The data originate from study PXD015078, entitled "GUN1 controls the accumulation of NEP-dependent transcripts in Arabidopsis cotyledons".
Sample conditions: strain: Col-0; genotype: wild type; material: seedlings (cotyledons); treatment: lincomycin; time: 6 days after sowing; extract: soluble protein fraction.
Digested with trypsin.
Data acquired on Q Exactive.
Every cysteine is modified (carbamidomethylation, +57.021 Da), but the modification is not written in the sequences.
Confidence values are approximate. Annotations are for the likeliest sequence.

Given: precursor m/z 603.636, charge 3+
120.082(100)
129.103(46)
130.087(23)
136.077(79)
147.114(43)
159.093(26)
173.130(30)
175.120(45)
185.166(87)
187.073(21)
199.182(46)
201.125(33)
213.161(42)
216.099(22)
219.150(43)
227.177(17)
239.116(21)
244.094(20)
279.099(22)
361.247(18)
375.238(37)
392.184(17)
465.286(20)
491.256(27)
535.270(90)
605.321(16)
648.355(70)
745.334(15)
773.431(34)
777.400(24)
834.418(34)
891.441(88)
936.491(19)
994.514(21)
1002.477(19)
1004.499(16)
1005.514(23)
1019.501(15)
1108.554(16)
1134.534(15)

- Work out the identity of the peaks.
  136.077  Y immonium
173.130  internal SL-CO
175.120  y1
185.166  a2
187.073  internal AD
201.125  internal SL
213.161  b2
216.099  internal DQ-CO
244.094  internal DQ
279.099  internal YD
375.238  y3
392.184  internal YDI
491.256  b4
535.270  y4
648.355  y5
777.400  y6
834.418  y7
891.441  y8
1002.477  y9-NH3
1019.501  y9
1134.534  y10

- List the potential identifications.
  LVYDIADQGGELCSLR
Est. probability: 99%

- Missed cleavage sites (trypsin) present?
  Missed cleavages: none.